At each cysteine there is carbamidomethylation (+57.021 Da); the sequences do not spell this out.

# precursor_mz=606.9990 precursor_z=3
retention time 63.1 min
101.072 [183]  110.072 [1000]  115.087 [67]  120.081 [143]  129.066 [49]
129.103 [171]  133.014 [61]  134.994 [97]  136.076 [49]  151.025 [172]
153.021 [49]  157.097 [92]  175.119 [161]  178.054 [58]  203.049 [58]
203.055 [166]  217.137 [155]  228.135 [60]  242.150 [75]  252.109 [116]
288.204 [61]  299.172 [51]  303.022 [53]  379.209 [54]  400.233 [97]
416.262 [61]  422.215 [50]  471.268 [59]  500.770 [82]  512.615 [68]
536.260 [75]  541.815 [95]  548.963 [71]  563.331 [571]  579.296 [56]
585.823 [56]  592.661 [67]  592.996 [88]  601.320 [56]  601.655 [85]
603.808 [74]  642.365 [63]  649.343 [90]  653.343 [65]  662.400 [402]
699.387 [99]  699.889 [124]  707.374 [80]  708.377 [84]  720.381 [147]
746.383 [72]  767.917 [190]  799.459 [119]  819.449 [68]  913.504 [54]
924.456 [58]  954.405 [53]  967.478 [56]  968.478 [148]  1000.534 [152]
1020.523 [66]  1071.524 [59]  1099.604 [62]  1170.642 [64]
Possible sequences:
* [Carbamyl]-LQHNLAVSNHVFQLR: high, 99%
Modifications: carbamylation on the N-terminus
Formula: C80H127N27O22
Error: +5.6 ppm
Share of listed intensity explained: 69%
Taxon: Homo sapiens
Ions assigned: imm(H) at 110.072 | y_4 at 563.331 | y_5 at 662.400 | y_13 2+ at 767.917 | imm(Q) at 101.072 | a_1 at 129.103 | y_1 at 175.119 | y_8 at 1000.534 | b_6 at 720.381 | imm(F) at 120.081 | y_12 2+ isotope at 699.889 | y_6 at 799.459 | int HN at 252.109 | y_12 2+ at 699.387 | y_6 2+ at 400.233 | b_1 at 157.097 | b_5 at 649.343 | parent-NH3 3+ isotope at 601.655 | y_8 2+ at 500.770 | b_4 at 536.260 | int QL at 242.150 | b_7 at 819.449 | b_9 at 1020.523 | y_10 at 1170.642 | y_11 2+ at 642.365 | y_9 at 1099.604 | y_3 at 416.262 | y_2 at 288.204 | int NL at 228.135 | parent-NH3 3+ at 601.320 | y_10 2+ at 585.823 | b_10 2+ at 579.296 | y_7 at 913.504 | int NLA at 299.172 | b_3 at 422.215

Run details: organism=Homo sapiens. Conditions of this sample: strain: U2OS; material: cells; method: Q Exactive HF. The protease used was trypsin. Fragmented by HCD.